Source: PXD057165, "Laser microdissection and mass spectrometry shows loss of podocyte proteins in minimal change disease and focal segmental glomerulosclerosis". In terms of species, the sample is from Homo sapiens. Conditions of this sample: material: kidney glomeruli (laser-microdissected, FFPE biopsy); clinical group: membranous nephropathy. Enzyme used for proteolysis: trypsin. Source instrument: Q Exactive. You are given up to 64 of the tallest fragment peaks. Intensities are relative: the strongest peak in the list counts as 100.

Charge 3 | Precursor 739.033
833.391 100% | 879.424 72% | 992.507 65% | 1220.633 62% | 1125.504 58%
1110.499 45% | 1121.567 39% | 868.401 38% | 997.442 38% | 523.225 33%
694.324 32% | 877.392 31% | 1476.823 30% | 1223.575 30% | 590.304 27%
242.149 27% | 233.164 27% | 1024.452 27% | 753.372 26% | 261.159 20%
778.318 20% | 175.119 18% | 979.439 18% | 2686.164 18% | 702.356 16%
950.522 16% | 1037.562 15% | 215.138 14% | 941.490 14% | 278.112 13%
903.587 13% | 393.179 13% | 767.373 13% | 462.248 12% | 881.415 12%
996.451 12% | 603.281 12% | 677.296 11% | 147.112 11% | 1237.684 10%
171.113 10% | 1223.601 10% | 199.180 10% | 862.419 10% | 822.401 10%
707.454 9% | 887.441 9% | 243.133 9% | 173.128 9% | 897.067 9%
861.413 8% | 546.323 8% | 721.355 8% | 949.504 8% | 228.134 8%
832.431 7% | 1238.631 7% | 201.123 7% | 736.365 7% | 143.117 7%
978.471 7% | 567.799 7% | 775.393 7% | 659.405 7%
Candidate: HAAENPGK[Formyl]YNILGTNTIMDK, 0.90
Mods: formylation on K8
Elemental formula: C95H151N27O32S
Share of listed intensity explained: 33%
Backbone bonds with an ion: 11 of 19
Source protein: Heterogeneous nuclear ribonucleoprotein U (HNRNPU, Q00839)
Residues: 517-536
Taxon: Homo sapiens
Matched peaks:
* 147.112 = y1
* 393.179 = y3
* 721.355 = y6
* 822.401 = y7
* 879.424 = y8
* 992.507 = y9
* 523.225 = b5
* 677.296 = b7
* 833.391 = b8
* 996.451 = b9
* 1110.499 = b10
* 1223.575 = b11
* 861.413 = y8-H2O
* 603.281 = b11-H2O 2+